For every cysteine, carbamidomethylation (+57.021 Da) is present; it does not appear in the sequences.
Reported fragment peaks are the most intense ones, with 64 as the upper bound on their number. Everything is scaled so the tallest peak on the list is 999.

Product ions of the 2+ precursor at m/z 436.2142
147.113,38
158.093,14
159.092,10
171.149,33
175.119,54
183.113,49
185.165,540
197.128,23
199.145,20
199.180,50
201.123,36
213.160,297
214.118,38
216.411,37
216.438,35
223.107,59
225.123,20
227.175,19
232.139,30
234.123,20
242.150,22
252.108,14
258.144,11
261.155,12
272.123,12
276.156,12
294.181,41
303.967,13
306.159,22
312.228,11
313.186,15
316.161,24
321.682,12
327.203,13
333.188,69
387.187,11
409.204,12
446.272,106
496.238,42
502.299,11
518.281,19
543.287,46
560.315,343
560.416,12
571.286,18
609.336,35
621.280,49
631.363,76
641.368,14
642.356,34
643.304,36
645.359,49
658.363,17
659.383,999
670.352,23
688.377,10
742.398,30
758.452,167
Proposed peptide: EVFSDFK (confidence 90%)
Chemical formula: C41H58N8O13
Theoretical neutral mass: 870.4123 Da
Explained intensity: 5%
Bond coverage: 5 of 6
Organism: Bos taurus
Explained peaks:
| m/z | ion |
|---|---|
| 496.238 | y4 |
| 294.181 | y2 |
| 147.113 | y1 |
| 201.123 | a2 |
| 643.304 | y5 |
| 409.204 | y3 |

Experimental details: Source organism: Bos taurus. Sample details: material: hypothalamic arcuate nucleus. Peptides were generated by digestion with trypsin. Acquisition details: instrument Q Exactive HF, fragmentation HCD.